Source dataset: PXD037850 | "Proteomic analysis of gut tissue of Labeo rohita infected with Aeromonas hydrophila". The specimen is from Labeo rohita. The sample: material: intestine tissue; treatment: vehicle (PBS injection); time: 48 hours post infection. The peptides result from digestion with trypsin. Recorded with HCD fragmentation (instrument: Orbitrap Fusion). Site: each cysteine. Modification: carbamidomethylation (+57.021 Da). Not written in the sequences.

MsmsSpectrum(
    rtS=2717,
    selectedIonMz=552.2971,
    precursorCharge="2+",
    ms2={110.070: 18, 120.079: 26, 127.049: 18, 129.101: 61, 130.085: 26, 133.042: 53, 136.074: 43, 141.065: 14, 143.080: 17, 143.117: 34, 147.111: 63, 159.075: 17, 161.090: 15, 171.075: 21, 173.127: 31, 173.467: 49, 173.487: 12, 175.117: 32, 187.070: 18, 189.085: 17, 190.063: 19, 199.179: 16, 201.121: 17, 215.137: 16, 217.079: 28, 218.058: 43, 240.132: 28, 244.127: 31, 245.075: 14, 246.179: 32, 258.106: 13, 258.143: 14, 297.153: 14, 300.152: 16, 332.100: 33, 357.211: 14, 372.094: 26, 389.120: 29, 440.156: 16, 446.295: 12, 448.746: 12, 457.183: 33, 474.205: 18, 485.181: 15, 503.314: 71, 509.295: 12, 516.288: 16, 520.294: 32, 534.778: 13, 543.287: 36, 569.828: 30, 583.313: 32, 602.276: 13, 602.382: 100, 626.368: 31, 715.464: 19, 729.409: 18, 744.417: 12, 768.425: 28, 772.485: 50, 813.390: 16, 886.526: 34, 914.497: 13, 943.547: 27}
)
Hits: {"CGNGIVGTVVK": 0.99}
PTMs: only the fixed ones; Formula: C46H82N14O15S; Calculated monoisotopic mass: 1102.5805 Da; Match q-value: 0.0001; From protein: PDZ and LIM domain protein 3 (ROHU_021424, A0A498MUC4); Residues: 1346-1356; Precursor neutral mass: 1102.580 Da
Peak identities: 129.101 y1-H2O; 130.085 y1-NH3; 133.042 a1; 141.065 internal GT-H2O; 147.111 y1; 159.075 internal GT; 173.127 internal TV-CO; 190.063 a2; 201.121 internal TV; 218.058 b2; 240.132 internal VGT-H2O; 246.179 y2; 258.143 internal VGT; 332.100 b3; 357.211 internal VGTV; 372.094 b4-NH3; 389.120 b4; 446.295 y4; 485.181 b5-NH3; 503.314 y5; 543.287 p-H2O^2; 602.382 y6; 715.464 y7; 772.485 y8; 886.526 y9; 943.547 y10